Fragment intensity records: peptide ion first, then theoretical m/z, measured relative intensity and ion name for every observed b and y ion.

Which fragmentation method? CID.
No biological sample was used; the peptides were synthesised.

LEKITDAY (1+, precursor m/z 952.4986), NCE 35
[
371.229  8 b3
484.313  35 b4
582.277  3 y5
585.361  14 b5
700.388  57 b6
710.372  25 y6
771.425  100 b7
839.415  2 y7
]

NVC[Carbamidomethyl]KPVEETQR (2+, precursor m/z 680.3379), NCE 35
[
214.119  2 b2
374.149  18 b3
404.225  6 y3
429.719  1 y7^2+
493.767  5 y8^2+
502.244  2 b4
533.268  8 y4
573.782  39 y9^2+
623.316  7 y10^2+
662.310  8 y5
698.365  1 b6
761.379  3 y6
827.408  3 b7
858.432  100 y7
956.451  3 b8
986.527  18 y8
1146.557  16 y9
]

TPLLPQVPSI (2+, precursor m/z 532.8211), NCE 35
[
219.134  3 y2
312.192  1 b3
316.187  79 y3
415.255  4 y4
425.276  17 b4
640.366  19 y6
650.387  4 b6
749.456  100 b7
933.540  7 b9
]

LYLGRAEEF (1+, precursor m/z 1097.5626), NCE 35
[
390.239  2 b3
447.260  1 b4
603.361  33 b5
651.310  2 y5
674.398  11 b6
708.331  8 y6
803.441  83 b7
821.415  15 y7
932.484  100 b8
984.479  4 y8
]

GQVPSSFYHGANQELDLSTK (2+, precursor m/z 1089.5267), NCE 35
[
335.193  2 y3
448.277  8 y4
563.304  4 y5
656.828  2 y12^2+
676.388  6 y6
703.341  3 b7
805.430  4 y7
808.379  2 b15^2+
811.894  1 y14^2+
855.410  4 y15^2+
865.892  2 b16^2+
866.404  7 b8
898.926  2 y16^2+
922.434  4 b17^2+
933.489  3 y8
947.453  100 y17^2+
965.950  2 b18^2+
996.987  23 y18^2+
1003.463  25 b9
1016.474  3 b19^2+
1047.532  7 y9
1060.485  5 b10
1118.569  6 y10
1131.522  6 b11
1175.590  43 y11
1245.565  7 b12
1312.649  26 y12
1373.623  5 b13
1475.713  14 y13
1502.666  7 b14
1615.750  11 b15
1622.781  9 y14
1709.813  3 y15
1730.777  27 b16
1796.845  2 y16
1843.861  13 b17
1893.898  16 y17
1930.893  5 b18
]

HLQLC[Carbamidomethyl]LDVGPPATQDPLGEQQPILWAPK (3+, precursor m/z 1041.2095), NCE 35
[
315.203  8 y3
379.209  1 b3
383.207  1 b6^2+
490.255  2 b8^2+
492.293  3 b4
501.282  11 y4
518.766  1 b9^2+
540.814  2 y9^2+
567.292  2 b10^2+
605.335  2 y10^2+
614.366  11 y5
615.819  5 b11^2+
651.337  4 b12^2+
652.324  5 b5
690.388  2 y12^2+
701.861  4 b13^2+
727.450  3 y6
738.914  21 y13^2+
765.408  12 b6
796.428  15 y14^2+
823.404  6 b15^2+
824.503  39 y7
860.457  8 y15^2+
871.930  8 b16^2+
880.435  16 b7
910.981  25 y16^2+
928.472  21 b17^2+
946.499  4 y17^2+
952.561  16 y8
956.983  97 b18^2+
979.503  70 b8
995.026  8 y18^2+
1021.504  16 b19^2+
1072.063  100 y20^2+
1080.620  16 y9
1085.533  5 b20^2+
1121.597  15 y21^2+
1133.577  8 b10
1149.563  28 b21^2+
1179.110  12 y22^2+
1198.089  3 b22^2+
1209.663  9 y10
1230.630  6 b11
1235.652  4 y23^2+
1254.631  17 b23^2+
1266.684  22 y11
1301.667  15 b12
1311.173  30 b24^2+
1315.668  2 y24^2+
1372.210  2 y25^2+
1379.768  3 y12
1402.715  5 b13
1404.213  96 b25^2+
1439.731  54 b26^2+
1476.821  20 y13
1488.258  2 b27^2+
1492.781  1 y27^2+
1530.773  9 b14
1591.848  9 y14
1645.800  13 b15
1719.906  2 y15
]

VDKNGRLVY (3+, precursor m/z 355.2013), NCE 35
[
182.081  50 y1
215.103  11 b2
281.150  3 y2
335.685  4 b6^2+
343.198  3 b3
392.227  12 b7^2+
425.251  20 y7^2+
441.761  100 b8^2+
482.764  75 y8^2+
783.447  4 b7
]

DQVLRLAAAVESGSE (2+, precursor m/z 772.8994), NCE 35
[
235.092  1 y2
292.114  2 y3
343.161  7 b3
379.146  6 y4
508.189  42 y5
519.309  2 b10^2+
583.830  1 b11^2+
607.257  27 y6
612.346  3 b5
627.346  2 b12^2+
655.857  1 b13^2+
678.294  18 y7
699.373  8 b14^2+
725.430  4 b6
749.331  17 y8
796.468  22 b7
820.368  3 y9
867.505  26 b8
933.452  2 y10
938.542  39 b9
1037.610  100 b10
1089.553  2 y11
1166.653  16 b11
1202.638  1 y12
1253.685  4 b12
1310.706  2 b13
]

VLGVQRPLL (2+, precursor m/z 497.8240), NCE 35
[
213.160  27 b2
270.181  12 b3
313.703  2 y5^2+
342.239  13 y3
369.250  18 b4
375.735  2 b7^2+
391.748  8 y7^2+
432.277  29 b8^2+
448.290  20 y8^2+
626.398  58 y5
653.409  11 b6
725.467  6 y6
750.462  1 b7
782.488  100 y7
863.546  3 b8
895.572  2 y8
]

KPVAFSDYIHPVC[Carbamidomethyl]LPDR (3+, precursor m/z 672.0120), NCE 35
[
226.155  2 b2
290.146  3 y2
315.684  1 b6^2+
325.223  2 b3
387.199  10 y3
396.261  4 b4
428.721  16 y7^2+
497.250  22 y8^2+
500.283  9 y4
543.329  5 b5
579.801  24 b10^2+
628.327  4 b11^2+
635.324  53 y10^2+
660.313  25 y5
677.861  2 b12^2+
692.838  2 y11^2+
736.354  12 y12^2+
745.388  19 b7
757.877  7 b13^2+
759.382  8 y6
809.888  16 y13^2+
814.419  7 b14^2+
845.406  61 y14^2+
856.435  100 y7
894.941  41 y15^2+
908.451  7 b8
920.459  22 b16^2+
943.467  84 y16^2+
993.493  16 y8
1021.535  26 b9
1106.578  2 y9
1158.594  8 b10
1269.641  1 y10
]

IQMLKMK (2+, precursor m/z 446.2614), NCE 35
[
147.113  3 y1
242.150  34 b2
260.170  1 y4^2+
278.153  5 y2
373.190  8 b3
389.719  12 y6^2+
406.248  5 y3
486.274  3 b4
519.332  14 y4
614.369  2 b5
650.373  100 y5
745.410  7 b6
778.431  10 y6
]

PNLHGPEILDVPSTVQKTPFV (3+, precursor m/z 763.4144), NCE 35
[
265.155  1 y2
325.187  1 b3
362.207  21 y3
429.727  4 b8^2+
462.246  1 b4
463.255  7 y4
486.269  1 b9^2+
543.783  33 b10^2+
552.308  61 y10^2+
591.350  9 y5
593.317  29 b11^2+
601.843  8 y11^2+
616.320  1 b6
641.843  8 b12^2+
659.356  1 y12^2+
685.359  9 b13^2+
715.898  14 y13^2+
719.409  28 y6
735.883  16 b14^2+
745.363  19 b7
785.417  11 b15^2+
818.477  6 y7
849.446  17 b16^2+
858.447  3 b8
913.999  19 y17^2+
919.525  3 y8
964.018  100 b18^2+
971.531  2 b9
982.528  2 y18^2+
1006.557  6 y9
1012.544  3 b19^2+
1039.070  1 y19^2+
1086.078  15 b20^2+
1086.558  21 b10
1103.609  40 y10
1185.626  35 b11
1202.678  2 y11
1317.705  2 y12
]